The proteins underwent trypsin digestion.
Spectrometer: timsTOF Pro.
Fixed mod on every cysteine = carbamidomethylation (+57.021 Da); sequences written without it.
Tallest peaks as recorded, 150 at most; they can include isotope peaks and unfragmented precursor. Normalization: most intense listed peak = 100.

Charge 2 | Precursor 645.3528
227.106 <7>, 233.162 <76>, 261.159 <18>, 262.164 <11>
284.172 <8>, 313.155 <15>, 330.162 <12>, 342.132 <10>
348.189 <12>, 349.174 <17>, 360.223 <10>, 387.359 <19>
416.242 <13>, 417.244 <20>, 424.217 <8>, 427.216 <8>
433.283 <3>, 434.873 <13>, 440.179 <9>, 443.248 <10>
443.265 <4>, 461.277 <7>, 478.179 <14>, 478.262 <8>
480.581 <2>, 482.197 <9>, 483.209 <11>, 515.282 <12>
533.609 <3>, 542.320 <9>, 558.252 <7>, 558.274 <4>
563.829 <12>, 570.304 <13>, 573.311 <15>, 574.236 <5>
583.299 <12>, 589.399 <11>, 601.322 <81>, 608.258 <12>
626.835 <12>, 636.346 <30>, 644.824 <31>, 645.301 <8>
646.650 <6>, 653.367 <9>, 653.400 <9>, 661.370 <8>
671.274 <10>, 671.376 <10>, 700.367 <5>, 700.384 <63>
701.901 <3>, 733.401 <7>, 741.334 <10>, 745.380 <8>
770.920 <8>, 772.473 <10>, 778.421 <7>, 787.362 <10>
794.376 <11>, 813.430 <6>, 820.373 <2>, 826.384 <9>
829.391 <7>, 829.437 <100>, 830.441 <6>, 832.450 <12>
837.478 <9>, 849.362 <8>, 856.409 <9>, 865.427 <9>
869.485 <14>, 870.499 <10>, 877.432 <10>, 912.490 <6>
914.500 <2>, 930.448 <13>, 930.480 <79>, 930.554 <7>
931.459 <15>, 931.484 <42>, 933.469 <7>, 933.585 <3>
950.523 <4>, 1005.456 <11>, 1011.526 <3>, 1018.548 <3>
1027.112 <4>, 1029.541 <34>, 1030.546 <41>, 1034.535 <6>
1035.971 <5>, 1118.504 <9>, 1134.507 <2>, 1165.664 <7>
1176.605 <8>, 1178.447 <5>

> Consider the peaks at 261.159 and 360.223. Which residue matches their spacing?
Gap: 99.064 | Match: valine (V) | Residue mass: 99.068

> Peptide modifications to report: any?
Nope.

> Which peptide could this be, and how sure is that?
{"LFVTEVPEDLK": "99%"}

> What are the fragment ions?
233.162 (a2), 261.159 (b2), 342.132 (int(PED)), 348.189 (int(FVT)), 360.223 (b3), 427.216 (int(TEVP)), 433.283 (a4), 443.265 (b4-H2O), 461.277 (b4), 515.282 (y9++), 583.299 (y5-H2O), 601.322 (y5), 636.346 (p-H2O++), 671.376 (b6-H2O), 700.384 (y6), 829.437 (y7), 830.441 (y7 isotope), 930.480 (y8), 931.484 (y8 isotope), 1011.526 (y9-H2O), 1029.541 (y9), 1030.546 (y9 isotope), 1176.605 (y10)

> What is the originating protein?
Histidine kinase (BKM63_00975, A0A1J7CD92), residues 27 to 37.